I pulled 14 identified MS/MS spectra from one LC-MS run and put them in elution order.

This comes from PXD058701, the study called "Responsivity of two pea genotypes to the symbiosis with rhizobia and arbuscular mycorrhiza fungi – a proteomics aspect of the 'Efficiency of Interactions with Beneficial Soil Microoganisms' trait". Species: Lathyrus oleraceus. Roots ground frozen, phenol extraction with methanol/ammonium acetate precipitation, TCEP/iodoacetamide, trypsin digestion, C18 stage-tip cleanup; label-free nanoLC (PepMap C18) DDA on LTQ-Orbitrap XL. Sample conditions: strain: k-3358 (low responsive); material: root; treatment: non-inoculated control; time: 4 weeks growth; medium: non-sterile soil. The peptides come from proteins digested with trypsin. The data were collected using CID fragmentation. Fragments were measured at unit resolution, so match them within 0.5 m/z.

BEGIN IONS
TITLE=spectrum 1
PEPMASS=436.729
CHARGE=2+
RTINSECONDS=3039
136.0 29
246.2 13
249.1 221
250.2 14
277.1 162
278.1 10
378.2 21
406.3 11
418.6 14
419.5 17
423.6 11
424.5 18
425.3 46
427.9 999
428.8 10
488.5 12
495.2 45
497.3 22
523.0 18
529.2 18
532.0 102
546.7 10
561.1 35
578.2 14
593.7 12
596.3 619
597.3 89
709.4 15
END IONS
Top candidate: YLTGYGAK
Confidence: 0.90
Theoretical neutral mass: 871.4440 Da
Precursor neutral mass: 871.443 Da
Ions assigned: y5 = 495.2, y6 = 596.3, b2 = 277.1, b3 = 378.2, a2 = 249.1, p-H2O++ = 427.9, y6 M+1 = 597.3

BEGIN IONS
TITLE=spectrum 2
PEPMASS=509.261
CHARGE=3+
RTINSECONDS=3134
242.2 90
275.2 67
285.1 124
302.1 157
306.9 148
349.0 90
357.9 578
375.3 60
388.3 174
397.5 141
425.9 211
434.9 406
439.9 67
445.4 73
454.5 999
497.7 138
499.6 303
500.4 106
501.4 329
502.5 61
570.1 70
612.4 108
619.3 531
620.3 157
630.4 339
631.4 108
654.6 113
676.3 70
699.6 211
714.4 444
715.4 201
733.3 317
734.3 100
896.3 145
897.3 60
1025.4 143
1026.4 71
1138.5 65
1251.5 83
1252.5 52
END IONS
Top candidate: SMREDGGYEIIKK
Confidence: 0.99
Theoretical neutral mass: 1524.7606 Da
Precursor neutral mass: 1524.761 Da
Ions assigned: y2 = 275.2, y3 = 388.3, y4 = 501.4, y5 = 630.4, y6++ = 397.5, y7++ = 425.9, y8++ = 454.5, y11++ = 654.6, b3 = 375.3, b5 = 619.3, b6 = 676.3, b7 = 733.3, b8 = 896.3, b9 = 1025.4, b10 = 1138.5, b10++ = 570.1, b11 = 1251.5, y5-H2O = 612.4, y8-H2O++ = 445.4, b8-H2O++ = 439.9, y4 M+1 = 502.5, b5 M+1 = 620.3, y5 M+1 = 631.4, b7 M+1 = 734.3, b8 M+1 = 897.3, b9 M+1 = 1026.4, b11 M+1 = 1252.5

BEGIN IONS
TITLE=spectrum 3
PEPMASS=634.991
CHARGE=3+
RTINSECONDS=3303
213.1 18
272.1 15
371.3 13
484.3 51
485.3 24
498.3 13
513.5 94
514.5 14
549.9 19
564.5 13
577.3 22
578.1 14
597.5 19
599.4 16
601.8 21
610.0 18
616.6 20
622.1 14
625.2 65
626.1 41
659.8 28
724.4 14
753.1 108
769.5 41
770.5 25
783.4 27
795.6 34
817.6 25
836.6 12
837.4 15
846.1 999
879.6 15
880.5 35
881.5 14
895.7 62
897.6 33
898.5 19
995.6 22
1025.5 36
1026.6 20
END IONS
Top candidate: IVGEGEGYERPNEGAVVK
Confidence: 0.90
Theoretical neutral mass: 1901.9483 Da
Precursor neutral mass: 1901.951 Da
Ions assigned: y12++ = 659.8, y14++ = 753.1, y15++ = 817.6, y16++ = 846.1, y17++ = 895.7

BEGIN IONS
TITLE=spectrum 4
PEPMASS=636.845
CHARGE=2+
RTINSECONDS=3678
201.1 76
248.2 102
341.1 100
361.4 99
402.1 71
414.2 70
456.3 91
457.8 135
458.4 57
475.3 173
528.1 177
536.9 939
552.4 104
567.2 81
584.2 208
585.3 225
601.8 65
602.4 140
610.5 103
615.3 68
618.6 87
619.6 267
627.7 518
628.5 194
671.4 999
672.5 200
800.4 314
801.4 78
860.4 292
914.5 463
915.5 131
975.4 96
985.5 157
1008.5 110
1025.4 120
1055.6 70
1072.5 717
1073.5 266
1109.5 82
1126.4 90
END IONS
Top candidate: SISANEPVNLTK
Confidence: 0.99
Theoretical neutral mass: 1271.6721 Da
Precursor neutral mass: 1271.675 Da
Ions assigned: y2 = 248.2, y3 = 361.4, y4 = 475.3, y6 = 671.4, y7 = 800.4, y8 = 914.5, y8++ = 457.8, y9 = 985.5, y10 = 1072.5, y10++ = 536.9, b2 = 201.1, b6 = 602.4, b10 = 1025.4, b11 = 1126.4, y10-NH3 = 1055.6, b4-H2O = 341.1, b5-NH3 = 456.3, b6-H2O = 584.2, b6-NH3 = 585.3, b10-NH3 = 1008.5, b11-NH3 = 1109.5, p-H2O++ = 627.7, y6 M+1 = 672.5, y7 M+1 = 801.4, y8 M+1 = 915.5, y10 M+1 = 1073.5

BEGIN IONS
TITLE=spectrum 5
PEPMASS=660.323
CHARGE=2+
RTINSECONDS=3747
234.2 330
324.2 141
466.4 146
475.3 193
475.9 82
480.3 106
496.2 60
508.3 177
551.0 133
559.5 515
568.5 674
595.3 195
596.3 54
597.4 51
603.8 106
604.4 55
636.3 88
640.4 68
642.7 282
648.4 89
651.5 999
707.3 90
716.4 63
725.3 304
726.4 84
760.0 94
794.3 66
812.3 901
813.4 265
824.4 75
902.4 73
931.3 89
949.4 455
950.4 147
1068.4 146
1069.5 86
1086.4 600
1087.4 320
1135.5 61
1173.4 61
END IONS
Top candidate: LAWHSAGTFDSK
Confidence: 0.99
Theoretical neutral mass: 1318.6306 Da
Precursor neutral mass: 1318.631 Da
Ions assigned: y2 = 234.2, y4 = 496.2, y7 = 725.3, y8 = 812.3, y9 = 949.4, y9++ = 475.3, y10 = 1135.5, y10++ = 568.5, y11++ = 603.8, b4 = 508.3, b5 = 595.3, b8 = 824.4, b10 = 1086.4, b11 = 1173.4, y6-H2O = 636.3, y7-H2O = 707.3, y8-H2O = 794.3, y9-H2O = 931.3, y9-H2O++ = 466.4, b6-H2O = 648.4, b10-H2O = 1068.4, a4 = 480.3, p-H2O++ = 651.5, b5 M+1 = 596.3, y7 M+1 = 726.4, y8 M+1 = 813.4, y9 M+1 = 950.4, b10-H2O M+1 = 1069.5, b10 M+1 = 1087.4

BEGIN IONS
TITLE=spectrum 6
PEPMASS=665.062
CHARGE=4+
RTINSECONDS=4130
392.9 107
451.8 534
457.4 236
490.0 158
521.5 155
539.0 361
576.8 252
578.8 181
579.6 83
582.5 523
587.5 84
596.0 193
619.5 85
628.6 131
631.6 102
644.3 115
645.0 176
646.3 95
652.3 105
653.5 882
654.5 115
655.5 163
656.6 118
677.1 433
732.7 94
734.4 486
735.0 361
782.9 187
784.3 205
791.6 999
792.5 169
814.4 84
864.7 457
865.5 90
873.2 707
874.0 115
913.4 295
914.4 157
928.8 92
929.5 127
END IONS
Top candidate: VVHGDEFEYNDPVDGSISSHQGIR
Confidence: 0.90
Theoretical neutral mass: 2656.2154 Da
Precursor neutral mass: 2656.219 Da
Ions assigned: y11++ = 578.8, y12++ = 628.6, y13++ = 677.1, y13+++ = 451.8, y14++ = 734.4, y15++ = 791.6, y16++ = 873.2, y16+++ = 582.5, b8 = 913.4, b8++ = 457.4, b9++ = 539.0, b10++ = 596.0, b11++ = 653.5, y7 or b7 = 784.3, b8 M+1 = 914.4

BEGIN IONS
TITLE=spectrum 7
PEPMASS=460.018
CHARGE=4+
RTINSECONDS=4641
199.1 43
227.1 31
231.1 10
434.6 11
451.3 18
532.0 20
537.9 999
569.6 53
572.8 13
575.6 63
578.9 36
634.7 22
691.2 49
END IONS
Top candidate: LITELGIKTPADKFYK
Confidence: 0.90
Theoretical neutral mass: 1836.0397 Da
Precursor neutral mass: 1836.043 Da
Ions assigned: y11++ = 634.7, y14+++ = 537.9, y15+++ = 575.6, b2 = 227.1, a2 = 199.1

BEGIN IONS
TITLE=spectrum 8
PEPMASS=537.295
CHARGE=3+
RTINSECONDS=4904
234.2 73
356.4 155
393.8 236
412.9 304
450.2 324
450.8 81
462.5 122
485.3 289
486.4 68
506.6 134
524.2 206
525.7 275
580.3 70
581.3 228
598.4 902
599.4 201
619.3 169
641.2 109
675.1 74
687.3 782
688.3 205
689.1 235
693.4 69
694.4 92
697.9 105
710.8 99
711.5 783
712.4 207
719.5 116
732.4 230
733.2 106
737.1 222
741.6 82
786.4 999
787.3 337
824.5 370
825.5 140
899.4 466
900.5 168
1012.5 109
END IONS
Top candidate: HGDTLYVILINHSK
Confidence: 0.99
Theoretical neutral mass: 1608.8624 Da
Precursor neutral mass: 1608.863 Da
Ions assigned: y2 = 234.2, y4 = 485.3, y5 = 598.4, y6 = 711.5, y6++ = 356.4, y7 = 824.5, y7++ = 412.9, y8++ = 462.5, y13++ = 737.1, b5 = 524.2, b6 = 687.3, b7 = 786.4, b7++ = 393.8, b8 = 899.4, b8++ = 450.2, b9 = 1012.5, b9++ = 506.6, b12++ = 689.1, b13++ = 732.4, y5-H2O = 580.3, y5-NH3 = 581.3, y6-H2O = 693.4, y6-NH3 = 694.4, y4 M+1 = 486.4, y5 M+1 = 599.4, b6 M+1 = 688.3, y6 M+1 = 712.4, b7 M+1 = 787.3, y7 M+1 = 825.5, b8 M+1 = 900.5

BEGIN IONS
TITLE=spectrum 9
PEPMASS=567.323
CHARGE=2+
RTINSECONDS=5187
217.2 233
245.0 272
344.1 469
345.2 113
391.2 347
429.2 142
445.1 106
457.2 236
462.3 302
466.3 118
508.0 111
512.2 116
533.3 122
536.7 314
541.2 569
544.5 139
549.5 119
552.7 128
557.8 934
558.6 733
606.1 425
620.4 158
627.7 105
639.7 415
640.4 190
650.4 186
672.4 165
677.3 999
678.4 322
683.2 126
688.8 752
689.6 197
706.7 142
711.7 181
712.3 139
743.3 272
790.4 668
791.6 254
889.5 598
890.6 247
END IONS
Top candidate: MLVIGSAAPFK
Confidence: 0.99
Theoretical neutral mass: 1132.6315 Da
Precursor neutral mass: 1132.631 Da
Ions assigned: y3 = 391.2, y4 = 462.3, y5 = 533.3, y6 = 620.4, y7 = 677.3, y8 = 790.4, y9 = 889.5, b2 = 245.0, b3 = 344.1, b4 = 457.2, b7 = 672.4, b8 = 743.3, a2 = 217.2, a4 = 429.2, y7 M+1 = 678.4, y8 M+1 = 791.6, y9 M+1 = 890.6

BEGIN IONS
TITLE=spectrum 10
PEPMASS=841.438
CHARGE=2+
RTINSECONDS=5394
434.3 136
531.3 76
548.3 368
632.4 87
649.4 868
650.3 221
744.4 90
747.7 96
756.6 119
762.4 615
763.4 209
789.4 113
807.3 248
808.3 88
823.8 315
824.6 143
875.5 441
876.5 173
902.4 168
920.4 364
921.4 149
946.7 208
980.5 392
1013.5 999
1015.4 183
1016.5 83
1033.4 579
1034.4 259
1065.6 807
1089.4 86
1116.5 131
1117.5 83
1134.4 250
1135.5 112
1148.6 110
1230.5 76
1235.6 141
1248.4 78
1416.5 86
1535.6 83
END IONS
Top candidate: GLFESDSALLTNSVTK
Confidence: 0.99
Theoretical neutral mass: 1680.8570 Da
Precursor neutral mass: 1680.861 Da
Ions assigned: y4 = 434.3, y5 = 548.3, y6 = 649.4, y7 = 762.4, y8 = 875.5, y11 = 1148.6, y12 = 1235.6, y14++ = 756.6, b8 = 807.3, b9 = 920.4, b11 = 1134.4, b12 = 1248.4, y5-NH3 = 531.3, y7-H2O = 744.4, b8-H2O = 789.4, b9-H2O = 902.4, b10-H2O = 1015.4, b11-H2O = 1116.5, b12-H2O = 1230.5, b10 or y10 = 1033.4, y6 M+1 = 650.3, y7 M+1 = 763.4, b8 M+1 = 808.3, y8 M+1 = 876.5, b9 M+1 = 921.4, b10-H2O M+1 = 1016.5, b11-H2O M+1 = 1117.5, b11 M+1 = 1135.5

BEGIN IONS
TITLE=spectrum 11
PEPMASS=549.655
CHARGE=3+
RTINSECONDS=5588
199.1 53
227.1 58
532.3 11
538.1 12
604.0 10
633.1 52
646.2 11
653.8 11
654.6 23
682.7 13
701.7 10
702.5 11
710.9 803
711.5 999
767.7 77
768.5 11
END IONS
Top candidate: IIGVDLVSSRFELAK
Confidence: 0.90
Theoretical neutral mass: 1645.9403 Da
Precursor neutral mass: 1645.943 Da
Ions assigned: y11++ = 633.1, y13++ = 710.9, y14++ = 767.7, b2 = 227.1, a2 = 199.1

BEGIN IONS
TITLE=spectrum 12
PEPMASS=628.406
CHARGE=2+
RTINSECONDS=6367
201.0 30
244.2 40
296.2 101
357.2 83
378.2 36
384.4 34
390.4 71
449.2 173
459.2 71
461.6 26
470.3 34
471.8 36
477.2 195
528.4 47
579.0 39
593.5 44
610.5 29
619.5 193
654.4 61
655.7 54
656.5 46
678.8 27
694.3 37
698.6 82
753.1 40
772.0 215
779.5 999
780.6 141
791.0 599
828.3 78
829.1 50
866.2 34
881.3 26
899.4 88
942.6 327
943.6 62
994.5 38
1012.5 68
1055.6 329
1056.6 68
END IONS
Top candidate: VTLYPVILLPK
Confidence: 0.99
Theoretical neutral mass: 1254.7951 Da
Precursor neutral mass: 1254.797 Da
Ions assigned: y2 = 244.2, y3 = 357.2, y4 = 470.3, y7 = 779.5, y7++ = 390.4, y8 = 942.6, y8++ = 471.8, y9 = 1055.6, y9++ = 528.4, y10++ = 579.0, b2 = 201.0, b4 = 477.2, b8 = 899.4, b9 = 1012.5, b3-H2O = 296.2, b4-H2O = 459.2, b9-H2O = 994.5, a4 = 449.2, p-H2O++ = 619.5, y7 M+1 = 780.6, y8 M+1 = 943.6, y9 M+1 = 1056.6

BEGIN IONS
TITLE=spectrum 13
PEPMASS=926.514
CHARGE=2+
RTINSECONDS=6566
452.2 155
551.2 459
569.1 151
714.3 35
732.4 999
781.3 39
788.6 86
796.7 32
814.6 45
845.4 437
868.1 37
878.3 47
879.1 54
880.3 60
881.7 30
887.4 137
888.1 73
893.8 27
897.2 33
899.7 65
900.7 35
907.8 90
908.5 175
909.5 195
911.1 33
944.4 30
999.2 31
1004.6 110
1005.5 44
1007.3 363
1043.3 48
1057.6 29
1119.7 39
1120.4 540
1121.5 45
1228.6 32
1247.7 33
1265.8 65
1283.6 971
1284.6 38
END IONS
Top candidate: (ac)-AAALTVPEIVLPSSTGQR
Confidence: 0.90
Theoretical neutral mass: 1851.0102 Da
Precursor neutral mass: 1851.013 Da
Ions assigned: y7 = 732.4, y8 = 845.4, y9 = 944.4, y10 = 1057.6, y12 = 1283.6, b6 = 569.1, b9 = 908.5, b10 = 1007.3, b11 = 1120.4, y7-H2O = 714.3, b5-H2O = 452.2, b6-H2O = 551.2, b11 M+1 = 1121.5, y12 M+1 = 1284.6

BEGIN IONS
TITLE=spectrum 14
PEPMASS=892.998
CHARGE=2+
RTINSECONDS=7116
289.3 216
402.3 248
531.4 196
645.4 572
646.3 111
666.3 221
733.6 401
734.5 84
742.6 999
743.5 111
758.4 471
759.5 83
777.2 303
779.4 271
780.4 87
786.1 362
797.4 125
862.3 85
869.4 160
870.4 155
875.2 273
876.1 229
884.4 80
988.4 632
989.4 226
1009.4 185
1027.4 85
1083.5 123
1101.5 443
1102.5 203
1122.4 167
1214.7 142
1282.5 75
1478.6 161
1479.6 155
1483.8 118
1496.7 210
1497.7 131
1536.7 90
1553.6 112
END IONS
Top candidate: TLSPATLLTELNEIGGR
Confidence: 0.90
Theoretical neutral mass: 1783.9680 Da
Precursor neutral mass: 1783.981 Da
Ions assigned: y3 = 289.3, y4 = 402.3, y5 = 531.4, y6 = 645.4, y7 = 758.4, y9 = 988.4, y10 = 1101.5, y11 = 1214.7, y14 = 1483.8, y14++ = 742.6, y15++ = 786.1, b8 = 797.4, b10 = 1027.4, b14 = 1496.7, y8-H2O = 869.4, y14-H2O++ = 733.6, y15-H2O++ = 777.2, b7-H2O = 666.3, b8-H2O = 779.4, b15-NH3 = 1536.7, y6 M+1 = 646.3, y7 M+1 = 759.5, b8-H2O M+1 = 780.4, y9 M+1 = 989.4, y10 M+1 = 1102.5, b14 M+1 = 1497.7